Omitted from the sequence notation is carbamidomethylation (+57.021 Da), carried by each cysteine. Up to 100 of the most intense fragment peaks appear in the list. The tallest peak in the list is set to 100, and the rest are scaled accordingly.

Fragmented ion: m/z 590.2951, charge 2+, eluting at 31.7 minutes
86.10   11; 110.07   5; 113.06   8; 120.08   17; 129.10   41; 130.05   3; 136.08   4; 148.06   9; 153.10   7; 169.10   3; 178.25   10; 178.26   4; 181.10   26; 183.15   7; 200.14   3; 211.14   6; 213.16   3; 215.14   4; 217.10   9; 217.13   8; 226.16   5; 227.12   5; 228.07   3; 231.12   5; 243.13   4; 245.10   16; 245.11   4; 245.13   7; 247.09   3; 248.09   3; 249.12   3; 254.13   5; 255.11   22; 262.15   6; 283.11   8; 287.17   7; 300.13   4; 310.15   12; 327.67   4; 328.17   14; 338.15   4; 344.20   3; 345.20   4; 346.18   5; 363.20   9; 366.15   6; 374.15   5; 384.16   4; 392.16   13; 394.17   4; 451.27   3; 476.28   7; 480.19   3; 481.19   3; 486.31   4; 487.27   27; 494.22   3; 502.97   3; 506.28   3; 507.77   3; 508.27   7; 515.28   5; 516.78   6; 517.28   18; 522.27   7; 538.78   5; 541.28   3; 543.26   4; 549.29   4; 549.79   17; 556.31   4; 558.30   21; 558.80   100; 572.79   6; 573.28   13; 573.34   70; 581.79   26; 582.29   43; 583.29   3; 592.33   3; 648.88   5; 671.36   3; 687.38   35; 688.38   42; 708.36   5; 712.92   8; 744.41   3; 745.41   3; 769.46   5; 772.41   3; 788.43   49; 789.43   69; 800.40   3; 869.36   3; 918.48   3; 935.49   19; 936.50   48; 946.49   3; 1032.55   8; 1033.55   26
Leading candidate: M[Oxidation]PFTNPLTRS, very strong
Mods: oxidation on M1
Precursor mass error: +0.2 ppm
Share of listed intensity explained: 32%
Backbone bonds with an ion: 8 of 9
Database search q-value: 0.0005
Protein match: Acyl-CoA dehydrogenase family member 10 (ACAD10, Q6JQN1)
Residues: 608-617
Protein's organism: Homo sapiens
Measured neutral mass: 1178.576 Da
Peptide ends: one end was not made by the enzyme
Peak annotations: 573.34 = y5, 788.43 = y7, 687.38 = y6, 181.10 = b2-CH4SO, 558.30 = precursor-CH4SO++, 935.49 = y8, 120.08 = imm F, 245.10 = b2, 328.17 = b3-CH4SO, 392.16 = b3, 86.10 = imm L/I, 217.10 = a2, 363.20 = y3, 1032.55 = y9, 476.28 = y4, 287.17 = y5++, 245.13 = y2-NH3, 516.78 = y9++, 262.15 = y2, 346.18 = y3-NH3, 374.15 = b3-H2O, 543.26 = b5-CH4SO, 556.31 = y5-NH3, 507.77 = y9-H2O++

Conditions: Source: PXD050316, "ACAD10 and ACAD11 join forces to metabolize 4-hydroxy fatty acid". Sample: Homo sapiens. Sample conditions: material: cell lysate affinity pull-down; extract: anti-HA pull-down. Proteins were subjected to digestion with Glu-C. Fragmentation was carried out by HCD, with Orbitrap Fusion Lumos as the instrument.